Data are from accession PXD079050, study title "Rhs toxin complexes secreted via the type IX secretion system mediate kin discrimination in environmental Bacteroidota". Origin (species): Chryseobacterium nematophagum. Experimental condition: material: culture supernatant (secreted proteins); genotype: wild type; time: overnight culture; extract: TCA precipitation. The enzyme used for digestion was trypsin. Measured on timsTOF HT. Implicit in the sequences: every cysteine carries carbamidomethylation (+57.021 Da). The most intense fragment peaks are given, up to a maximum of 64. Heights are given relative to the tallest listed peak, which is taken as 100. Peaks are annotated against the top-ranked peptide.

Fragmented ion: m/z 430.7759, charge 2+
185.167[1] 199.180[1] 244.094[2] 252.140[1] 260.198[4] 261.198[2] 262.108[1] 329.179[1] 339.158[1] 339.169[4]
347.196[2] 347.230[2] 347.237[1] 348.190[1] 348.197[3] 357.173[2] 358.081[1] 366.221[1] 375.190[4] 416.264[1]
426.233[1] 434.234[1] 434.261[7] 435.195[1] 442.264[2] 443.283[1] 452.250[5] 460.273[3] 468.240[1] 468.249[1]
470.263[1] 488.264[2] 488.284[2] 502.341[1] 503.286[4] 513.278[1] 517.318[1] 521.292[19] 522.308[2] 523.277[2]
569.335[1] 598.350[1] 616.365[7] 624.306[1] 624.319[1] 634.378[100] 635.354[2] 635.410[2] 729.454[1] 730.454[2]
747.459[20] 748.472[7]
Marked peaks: 260.198 (y2 +LK) | 347.230 (y3 +S) | 434.261 (y4 +S) | 521.292 (y5 +S) | 634.378 (y6 +L) | 747.459 (y7 +I) | 503.286 (y5-H2O) | 616.365 (y6-H2O) | 729.454 (y7-H2O) | 199.180 (a2) | 375.190 (internal LSSS)
Assignment: LILSSSLK, probability 0.99
Modifications: none; Calculated monoisotopic mass: 859.5379 Da; Matched intensity: 70%; Order not fixed by the main ion series: L7-K8